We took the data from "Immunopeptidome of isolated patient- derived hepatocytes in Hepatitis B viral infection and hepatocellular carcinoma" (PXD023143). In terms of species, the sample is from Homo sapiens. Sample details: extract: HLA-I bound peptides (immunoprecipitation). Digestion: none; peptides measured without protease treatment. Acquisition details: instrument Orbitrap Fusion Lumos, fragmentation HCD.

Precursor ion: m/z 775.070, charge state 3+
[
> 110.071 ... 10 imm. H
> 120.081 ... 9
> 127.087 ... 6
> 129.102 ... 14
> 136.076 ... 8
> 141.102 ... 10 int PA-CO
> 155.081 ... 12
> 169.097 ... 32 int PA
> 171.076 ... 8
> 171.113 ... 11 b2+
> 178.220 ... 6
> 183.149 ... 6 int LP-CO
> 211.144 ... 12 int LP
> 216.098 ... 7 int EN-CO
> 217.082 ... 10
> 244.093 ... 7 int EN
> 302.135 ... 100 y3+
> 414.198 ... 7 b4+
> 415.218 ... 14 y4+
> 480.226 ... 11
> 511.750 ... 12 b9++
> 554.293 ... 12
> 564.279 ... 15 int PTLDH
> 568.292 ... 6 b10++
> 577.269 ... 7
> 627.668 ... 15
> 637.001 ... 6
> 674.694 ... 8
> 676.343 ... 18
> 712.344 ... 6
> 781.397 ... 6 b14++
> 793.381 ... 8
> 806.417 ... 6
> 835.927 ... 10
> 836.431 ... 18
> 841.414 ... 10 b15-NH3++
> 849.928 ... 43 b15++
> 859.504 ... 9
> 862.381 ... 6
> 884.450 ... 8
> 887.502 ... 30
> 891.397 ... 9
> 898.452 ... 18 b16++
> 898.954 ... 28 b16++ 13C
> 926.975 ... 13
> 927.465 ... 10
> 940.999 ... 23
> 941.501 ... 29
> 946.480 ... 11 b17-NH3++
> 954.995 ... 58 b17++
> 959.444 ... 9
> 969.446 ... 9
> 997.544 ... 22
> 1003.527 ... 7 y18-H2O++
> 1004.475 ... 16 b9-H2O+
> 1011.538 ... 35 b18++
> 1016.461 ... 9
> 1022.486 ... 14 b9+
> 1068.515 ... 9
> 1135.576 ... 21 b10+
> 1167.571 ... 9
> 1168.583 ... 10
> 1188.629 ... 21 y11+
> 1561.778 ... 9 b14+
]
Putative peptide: IGENVDEKHLPTLDHPIIPAD 0.90
PTMs: none | Monoisotopic mass: 2322.1856 Da | Bonds covered: 9 of 20 | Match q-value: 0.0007 | Organism: Homo sapiens | Observed mass: 2322.188 Da | Order not fixed by the main ion series: I1-G2, E3-N4, V5-H9, P11-D14, P19-D21